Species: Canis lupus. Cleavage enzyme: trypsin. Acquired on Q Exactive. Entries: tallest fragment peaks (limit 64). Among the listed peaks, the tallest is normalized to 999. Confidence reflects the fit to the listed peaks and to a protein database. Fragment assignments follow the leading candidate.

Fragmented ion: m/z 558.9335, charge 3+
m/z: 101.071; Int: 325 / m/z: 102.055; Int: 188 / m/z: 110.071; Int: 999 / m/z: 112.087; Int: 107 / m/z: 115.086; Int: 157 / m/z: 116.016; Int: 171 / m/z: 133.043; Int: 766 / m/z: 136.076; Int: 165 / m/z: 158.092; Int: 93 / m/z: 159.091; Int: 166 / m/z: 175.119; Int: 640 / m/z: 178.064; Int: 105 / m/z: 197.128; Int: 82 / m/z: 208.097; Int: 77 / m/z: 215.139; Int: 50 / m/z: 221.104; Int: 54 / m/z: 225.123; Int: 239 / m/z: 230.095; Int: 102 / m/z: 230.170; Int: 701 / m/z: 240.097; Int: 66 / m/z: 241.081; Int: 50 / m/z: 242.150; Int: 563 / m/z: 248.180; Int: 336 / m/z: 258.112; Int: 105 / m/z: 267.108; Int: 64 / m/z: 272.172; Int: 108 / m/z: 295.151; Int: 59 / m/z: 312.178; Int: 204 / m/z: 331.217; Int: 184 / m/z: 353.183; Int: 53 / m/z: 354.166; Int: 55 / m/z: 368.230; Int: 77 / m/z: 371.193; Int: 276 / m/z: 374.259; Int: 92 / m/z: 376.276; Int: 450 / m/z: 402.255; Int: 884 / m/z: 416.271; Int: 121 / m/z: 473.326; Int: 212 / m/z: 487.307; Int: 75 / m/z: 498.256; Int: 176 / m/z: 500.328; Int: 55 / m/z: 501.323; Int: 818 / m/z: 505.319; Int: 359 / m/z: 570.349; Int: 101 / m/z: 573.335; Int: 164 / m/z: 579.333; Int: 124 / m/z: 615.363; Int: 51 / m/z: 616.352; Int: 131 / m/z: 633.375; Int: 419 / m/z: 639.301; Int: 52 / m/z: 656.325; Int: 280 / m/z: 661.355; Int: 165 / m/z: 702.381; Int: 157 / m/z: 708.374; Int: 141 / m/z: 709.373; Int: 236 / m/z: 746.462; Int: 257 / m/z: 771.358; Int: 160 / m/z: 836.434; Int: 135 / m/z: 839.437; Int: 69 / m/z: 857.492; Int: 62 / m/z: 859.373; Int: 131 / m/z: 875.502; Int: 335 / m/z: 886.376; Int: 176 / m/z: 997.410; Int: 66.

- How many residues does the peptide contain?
  Length: 12 residues.

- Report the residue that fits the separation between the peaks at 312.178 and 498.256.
  The gap is 186.078, which matches tryptophan (W), residue mass 186.079.

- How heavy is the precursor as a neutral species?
  1673.779 Da, from (m/z − 1.00728) × 3.

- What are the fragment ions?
  175.119 -> y1 +R, 312.178 -> y2 +H, 498.256 -> y3 +W, 656.325 -> y5 +GT, 771.358 -> y6 +D, 886.376 -> y7 +D, 331.217 -> b1 +[+229.1629]-T, 402.255 -> b2 +A, 501.323 -> b3 +V, 661.355 -> b4 +C[+57.0215], 158.092 -> y1-NH3, 295.151 -> y2-NH3, 639.301 -> y5-NH3, 997.410 -> y8-NH3, 374.259 -> a2, 473.326 -> a3, 101.071 -> imm(Q), 110.071 -> imm(H), 112.087 -> imm(R-NH3), 133.043 -> imm(C(cam)), 159.091 -> imm(W), 230.170 -> tag ion

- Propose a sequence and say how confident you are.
  [+229.1629]-TAVC[+57.0215]QDDGTWHR 0.99

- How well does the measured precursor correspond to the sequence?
  The calculated m/z is 558.9334, so the error is +0.2 ppm.